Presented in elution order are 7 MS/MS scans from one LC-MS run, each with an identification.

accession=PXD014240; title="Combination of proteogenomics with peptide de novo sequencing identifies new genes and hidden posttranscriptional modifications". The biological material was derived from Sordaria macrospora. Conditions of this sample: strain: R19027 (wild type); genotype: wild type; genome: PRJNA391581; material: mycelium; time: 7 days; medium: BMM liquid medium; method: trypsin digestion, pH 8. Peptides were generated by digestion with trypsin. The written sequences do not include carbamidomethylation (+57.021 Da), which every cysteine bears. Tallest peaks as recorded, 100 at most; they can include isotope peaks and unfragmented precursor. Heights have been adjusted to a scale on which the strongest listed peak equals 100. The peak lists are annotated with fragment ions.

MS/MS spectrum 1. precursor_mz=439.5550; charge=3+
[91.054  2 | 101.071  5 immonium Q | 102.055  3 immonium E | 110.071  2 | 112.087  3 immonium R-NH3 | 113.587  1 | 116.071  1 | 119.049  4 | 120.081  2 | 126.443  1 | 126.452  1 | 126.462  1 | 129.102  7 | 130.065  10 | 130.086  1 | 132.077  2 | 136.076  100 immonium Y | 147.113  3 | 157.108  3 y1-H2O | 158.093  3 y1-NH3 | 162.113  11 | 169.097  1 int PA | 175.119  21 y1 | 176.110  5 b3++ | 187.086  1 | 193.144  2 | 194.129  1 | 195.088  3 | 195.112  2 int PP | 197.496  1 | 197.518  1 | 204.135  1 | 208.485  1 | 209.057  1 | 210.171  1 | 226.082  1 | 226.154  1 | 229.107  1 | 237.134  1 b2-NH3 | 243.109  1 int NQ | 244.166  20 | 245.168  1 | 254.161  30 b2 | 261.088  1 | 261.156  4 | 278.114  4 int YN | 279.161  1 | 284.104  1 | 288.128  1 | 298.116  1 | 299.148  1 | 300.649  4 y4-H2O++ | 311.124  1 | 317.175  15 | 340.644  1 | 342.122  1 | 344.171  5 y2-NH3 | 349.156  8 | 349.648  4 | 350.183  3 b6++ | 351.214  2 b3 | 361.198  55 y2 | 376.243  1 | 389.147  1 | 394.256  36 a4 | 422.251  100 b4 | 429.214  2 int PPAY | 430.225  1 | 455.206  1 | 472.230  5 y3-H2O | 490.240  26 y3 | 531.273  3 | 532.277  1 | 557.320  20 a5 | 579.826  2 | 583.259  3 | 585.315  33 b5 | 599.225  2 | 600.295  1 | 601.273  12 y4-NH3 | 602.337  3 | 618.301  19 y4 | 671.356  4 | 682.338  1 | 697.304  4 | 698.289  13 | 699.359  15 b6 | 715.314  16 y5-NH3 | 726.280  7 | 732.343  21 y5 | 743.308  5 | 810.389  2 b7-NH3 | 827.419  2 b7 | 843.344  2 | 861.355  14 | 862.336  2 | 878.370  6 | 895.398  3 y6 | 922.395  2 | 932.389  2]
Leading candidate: RPPAYNQEWR, 0.99

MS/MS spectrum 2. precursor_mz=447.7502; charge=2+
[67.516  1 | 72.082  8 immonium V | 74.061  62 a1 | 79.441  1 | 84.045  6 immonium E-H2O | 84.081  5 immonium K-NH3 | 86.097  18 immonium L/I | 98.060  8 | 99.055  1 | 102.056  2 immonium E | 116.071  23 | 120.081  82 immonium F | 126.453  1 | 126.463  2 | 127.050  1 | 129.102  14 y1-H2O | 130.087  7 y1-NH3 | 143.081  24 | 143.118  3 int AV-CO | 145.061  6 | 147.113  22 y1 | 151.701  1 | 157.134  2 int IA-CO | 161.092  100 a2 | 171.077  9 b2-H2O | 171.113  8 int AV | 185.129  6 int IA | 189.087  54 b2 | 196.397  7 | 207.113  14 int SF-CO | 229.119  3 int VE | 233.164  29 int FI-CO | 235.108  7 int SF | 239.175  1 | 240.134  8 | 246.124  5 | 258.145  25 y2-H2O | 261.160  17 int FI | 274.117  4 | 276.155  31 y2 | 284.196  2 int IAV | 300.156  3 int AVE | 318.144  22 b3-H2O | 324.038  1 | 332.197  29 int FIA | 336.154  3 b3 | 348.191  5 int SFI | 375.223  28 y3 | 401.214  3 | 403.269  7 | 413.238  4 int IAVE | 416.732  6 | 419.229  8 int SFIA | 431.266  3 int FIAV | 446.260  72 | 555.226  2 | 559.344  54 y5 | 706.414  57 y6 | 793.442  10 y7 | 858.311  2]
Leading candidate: TSFIAVEK, 0.99

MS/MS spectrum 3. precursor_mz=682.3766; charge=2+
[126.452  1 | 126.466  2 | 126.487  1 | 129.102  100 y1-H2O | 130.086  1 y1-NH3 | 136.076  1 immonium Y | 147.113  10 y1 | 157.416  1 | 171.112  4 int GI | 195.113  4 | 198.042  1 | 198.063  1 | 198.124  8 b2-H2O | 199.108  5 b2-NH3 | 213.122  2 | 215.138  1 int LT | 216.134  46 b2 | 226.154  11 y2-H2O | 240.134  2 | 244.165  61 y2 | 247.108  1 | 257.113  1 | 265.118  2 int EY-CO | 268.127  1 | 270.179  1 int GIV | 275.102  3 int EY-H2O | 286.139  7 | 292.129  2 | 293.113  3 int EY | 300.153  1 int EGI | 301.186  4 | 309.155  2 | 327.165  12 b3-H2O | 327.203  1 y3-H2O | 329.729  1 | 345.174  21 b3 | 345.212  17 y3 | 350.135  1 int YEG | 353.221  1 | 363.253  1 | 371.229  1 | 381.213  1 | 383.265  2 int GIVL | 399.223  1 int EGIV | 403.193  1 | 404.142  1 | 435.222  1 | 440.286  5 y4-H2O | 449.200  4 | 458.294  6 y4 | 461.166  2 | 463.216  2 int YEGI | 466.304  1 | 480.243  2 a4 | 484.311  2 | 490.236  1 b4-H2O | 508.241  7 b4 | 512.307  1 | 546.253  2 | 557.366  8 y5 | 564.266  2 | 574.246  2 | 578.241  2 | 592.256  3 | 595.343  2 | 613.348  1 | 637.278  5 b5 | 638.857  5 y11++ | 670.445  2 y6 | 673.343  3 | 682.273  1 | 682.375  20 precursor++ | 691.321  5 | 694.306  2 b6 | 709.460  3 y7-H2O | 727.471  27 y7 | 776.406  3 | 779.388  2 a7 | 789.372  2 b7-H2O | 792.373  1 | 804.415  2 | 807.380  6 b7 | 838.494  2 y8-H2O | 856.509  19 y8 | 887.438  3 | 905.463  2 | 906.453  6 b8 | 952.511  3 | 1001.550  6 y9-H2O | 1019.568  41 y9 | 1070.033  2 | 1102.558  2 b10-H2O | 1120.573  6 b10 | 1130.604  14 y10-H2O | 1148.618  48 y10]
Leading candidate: SKEYEGIVLTPK, 0.99

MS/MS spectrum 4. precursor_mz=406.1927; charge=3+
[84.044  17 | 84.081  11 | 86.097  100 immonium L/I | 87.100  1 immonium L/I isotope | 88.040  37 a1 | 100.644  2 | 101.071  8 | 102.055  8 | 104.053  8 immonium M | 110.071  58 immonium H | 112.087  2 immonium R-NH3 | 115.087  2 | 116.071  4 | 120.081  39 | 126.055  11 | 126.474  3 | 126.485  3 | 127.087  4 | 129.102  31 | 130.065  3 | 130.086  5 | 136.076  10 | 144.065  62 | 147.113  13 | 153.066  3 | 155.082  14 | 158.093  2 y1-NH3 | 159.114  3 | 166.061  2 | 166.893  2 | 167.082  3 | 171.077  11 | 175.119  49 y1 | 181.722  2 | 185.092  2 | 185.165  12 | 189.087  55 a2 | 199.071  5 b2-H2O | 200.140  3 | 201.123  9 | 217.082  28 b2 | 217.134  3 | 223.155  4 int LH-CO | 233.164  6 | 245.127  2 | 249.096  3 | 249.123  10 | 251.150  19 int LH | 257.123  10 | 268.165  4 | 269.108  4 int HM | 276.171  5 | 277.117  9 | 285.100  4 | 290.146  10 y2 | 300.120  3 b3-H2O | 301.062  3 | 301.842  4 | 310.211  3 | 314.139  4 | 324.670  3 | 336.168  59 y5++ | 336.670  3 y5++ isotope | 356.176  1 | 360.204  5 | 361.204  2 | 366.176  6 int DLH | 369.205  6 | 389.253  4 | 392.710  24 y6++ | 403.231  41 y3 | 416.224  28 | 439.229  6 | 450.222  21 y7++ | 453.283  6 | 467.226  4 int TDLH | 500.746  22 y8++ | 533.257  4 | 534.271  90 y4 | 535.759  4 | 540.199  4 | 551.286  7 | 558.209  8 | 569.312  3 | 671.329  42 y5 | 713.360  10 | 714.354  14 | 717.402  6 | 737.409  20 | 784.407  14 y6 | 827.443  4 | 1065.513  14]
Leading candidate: DTTDLHMLDR, 0.99

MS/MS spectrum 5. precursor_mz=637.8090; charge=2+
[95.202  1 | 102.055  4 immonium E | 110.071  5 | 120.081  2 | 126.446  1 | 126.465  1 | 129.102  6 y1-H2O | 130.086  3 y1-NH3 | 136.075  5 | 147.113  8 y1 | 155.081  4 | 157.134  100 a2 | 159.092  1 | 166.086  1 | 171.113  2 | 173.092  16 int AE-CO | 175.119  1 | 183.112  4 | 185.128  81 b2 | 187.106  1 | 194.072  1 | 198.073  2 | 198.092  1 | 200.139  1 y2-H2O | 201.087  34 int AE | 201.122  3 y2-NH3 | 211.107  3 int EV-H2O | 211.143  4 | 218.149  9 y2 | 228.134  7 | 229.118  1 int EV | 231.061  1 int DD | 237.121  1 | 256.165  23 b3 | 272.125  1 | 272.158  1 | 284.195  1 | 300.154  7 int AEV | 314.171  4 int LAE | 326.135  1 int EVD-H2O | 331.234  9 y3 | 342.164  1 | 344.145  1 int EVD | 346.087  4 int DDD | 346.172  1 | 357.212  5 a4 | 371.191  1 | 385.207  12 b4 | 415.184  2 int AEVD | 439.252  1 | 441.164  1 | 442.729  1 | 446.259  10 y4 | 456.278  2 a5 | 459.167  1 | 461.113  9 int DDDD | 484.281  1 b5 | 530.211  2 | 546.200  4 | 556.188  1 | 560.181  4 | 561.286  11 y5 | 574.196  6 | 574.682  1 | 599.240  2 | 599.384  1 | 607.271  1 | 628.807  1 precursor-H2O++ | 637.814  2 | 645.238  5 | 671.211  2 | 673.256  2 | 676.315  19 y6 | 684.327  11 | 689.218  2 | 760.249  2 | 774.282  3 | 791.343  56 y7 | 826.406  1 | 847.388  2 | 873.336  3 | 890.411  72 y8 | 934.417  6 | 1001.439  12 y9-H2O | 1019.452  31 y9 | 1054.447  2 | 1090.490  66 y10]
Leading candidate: ALAEVDDDDLAK, 0.99

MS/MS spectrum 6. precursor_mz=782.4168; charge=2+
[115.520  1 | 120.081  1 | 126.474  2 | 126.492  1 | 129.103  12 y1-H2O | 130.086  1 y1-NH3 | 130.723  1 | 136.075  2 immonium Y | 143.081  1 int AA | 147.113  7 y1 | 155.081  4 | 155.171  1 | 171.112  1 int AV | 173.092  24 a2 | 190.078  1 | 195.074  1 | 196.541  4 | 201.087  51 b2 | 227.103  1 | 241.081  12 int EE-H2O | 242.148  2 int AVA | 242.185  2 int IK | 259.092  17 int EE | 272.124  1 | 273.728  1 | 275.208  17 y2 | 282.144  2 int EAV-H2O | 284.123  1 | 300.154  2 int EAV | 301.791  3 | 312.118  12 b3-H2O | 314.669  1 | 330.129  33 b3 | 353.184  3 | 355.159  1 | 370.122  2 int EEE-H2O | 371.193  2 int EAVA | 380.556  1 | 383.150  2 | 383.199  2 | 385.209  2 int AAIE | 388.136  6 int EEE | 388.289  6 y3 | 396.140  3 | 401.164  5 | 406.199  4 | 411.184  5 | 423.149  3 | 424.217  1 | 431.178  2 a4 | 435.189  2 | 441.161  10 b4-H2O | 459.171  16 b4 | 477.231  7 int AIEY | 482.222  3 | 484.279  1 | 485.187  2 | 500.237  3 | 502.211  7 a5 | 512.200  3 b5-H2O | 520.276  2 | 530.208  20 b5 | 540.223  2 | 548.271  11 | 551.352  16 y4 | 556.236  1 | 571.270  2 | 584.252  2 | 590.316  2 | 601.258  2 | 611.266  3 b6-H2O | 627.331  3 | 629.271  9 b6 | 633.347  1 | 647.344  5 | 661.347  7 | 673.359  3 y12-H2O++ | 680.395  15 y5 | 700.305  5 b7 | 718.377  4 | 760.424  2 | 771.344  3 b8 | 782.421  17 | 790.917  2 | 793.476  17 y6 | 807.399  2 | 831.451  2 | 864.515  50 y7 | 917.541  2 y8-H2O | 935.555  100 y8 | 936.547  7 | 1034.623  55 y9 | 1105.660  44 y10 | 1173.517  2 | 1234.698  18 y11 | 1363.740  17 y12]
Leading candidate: AEEEAVAAIEYIKK, 0.99

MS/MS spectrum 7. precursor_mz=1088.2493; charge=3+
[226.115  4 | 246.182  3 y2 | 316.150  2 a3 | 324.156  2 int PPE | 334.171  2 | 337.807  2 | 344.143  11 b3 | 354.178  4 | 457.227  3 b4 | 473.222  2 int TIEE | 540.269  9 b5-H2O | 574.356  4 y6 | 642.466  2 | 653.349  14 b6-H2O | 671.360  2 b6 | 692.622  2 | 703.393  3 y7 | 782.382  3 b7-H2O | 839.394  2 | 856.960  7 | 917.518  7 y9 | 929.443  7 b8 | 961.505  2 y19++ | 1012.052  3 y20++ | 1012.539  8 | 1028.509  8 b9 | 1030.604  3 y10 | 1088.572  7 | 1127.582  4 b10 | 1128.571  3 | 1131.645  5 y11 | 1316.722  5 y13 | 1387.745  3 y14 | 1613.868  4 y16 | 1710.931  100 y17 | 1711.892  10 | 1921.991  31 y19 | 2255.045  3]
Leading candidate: DDIITIEEVVLTPNPPEAGQTLTIEASGIVK, 0.99